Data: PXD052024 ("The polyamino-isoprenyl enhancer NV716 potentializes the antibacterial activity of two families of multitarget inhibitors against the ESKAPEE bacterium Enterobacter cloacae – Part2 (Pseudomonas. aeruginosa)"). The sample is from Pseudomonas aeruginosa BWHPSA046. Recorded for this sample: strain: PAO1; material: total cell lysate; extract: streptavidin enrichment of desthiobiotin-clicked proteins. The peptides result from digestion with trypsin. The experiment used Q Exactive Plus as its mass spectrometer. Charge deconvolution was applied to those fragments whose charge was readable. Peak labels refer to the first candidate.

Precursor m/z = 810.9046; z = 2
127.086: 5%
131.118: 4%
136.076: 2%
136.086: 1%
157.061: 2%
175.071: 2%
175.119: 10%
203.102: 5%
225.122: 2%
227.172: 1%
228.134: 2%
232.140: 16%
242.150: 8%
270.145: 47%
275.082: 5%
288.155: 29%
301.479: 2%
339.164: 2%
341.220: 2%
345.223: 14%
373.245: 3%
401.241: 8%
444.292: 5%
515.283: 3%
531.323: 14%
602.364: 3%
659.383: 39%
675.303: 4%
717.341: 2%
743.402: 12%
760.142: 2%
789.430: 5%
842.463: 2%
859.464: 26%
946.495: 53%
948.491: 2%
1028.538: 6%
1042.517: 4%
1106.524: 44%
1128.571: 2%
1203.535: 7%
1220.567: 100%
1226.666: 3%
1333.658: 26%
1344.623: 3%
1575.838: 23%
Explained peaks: 157.061 (b2-H2O+), 175.071 (b2+), 175.119 (y1+), 228.134 (internal-IN), 232.140 (y2+), 270.145 (b3-H2O+), 275.082 (internal-NC[Carbamidomethyl]), 288.155 (b3+), 341.220 (internal-IIN), 345.223 (y3+), 373.245 (a4+), 401.241 (b4+), 444.292 (y4+), 515.283 (b5+), 531.323 (y5+), 602.364 (y6+), 659.383 (y7+), 859.464 (y9+), 946.495 (y10+), 1106.524 (y11+), 1203.535 (y12-NH3+), 1220.567 (y12+), 1333.658 (y13+)
Sequence: SSIINC[Carbamidomethyl]SAEGASVLGR - confident
Chemical formula: C65H113N21O25S
Backbone bonds with an ion: 13 of 15
Species: Pseudomonas aeruginosa
Precursor neutral mass: 1619.795 Da